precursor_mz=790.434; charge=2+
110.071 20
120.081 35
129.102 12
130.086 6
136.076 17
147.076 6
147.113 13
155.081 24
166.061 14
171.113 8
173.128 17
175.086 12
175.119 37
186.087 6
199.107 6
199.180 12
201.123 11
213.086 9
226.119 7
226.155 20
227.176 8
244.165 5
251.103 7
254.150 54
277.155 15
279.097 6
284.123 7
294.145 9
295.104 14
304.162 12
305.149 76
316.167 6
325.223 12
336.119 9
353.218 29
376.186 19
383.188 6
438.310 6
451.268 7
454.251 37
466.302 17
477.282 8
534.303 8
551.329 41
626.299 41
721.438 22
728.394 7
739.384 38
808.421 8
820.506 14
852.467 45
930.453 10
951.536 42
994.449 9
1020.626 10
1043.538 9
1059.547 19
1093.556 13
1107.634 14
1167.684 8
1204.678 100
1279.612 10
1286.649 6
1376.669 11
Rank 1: [Formyl]-YIAPGVVLIGDAAHR, probability 85%
Explained intensity: 58%; Bond coverage: 9 of 14; Neutral mass: 1578.853 Da; Residues the ladder does not order: Y1-I2, G5-V6, G10-D11, A12-H14
Peak identities:
175.119: y1
454.251: y4
626.299: y6
739.384: y7
852.467: y8
951.536: y9
1107.634: y11
1204.678: y12
305.149: b2
376.186: b3
728.394: b7
277.155: a2
155.081: int. PG
171.113: int. IG
199.180: int. LI-28
226.119: int. APG
227.176: int. LI
254.150: int. PGV
353.218: int. PGVV
466.302: int. PGVVL
110.071: immonium H
136.076: immonium Y

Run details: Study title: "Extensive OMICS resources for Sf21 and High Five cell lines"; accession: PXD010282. Species listed for the study: Spodoptera frugiperda and Trichoplusia ni. Enzyme: trypsin. Multiply charged fragments may be listed at their singly charged m/z, since the data were charge-deconvoluted.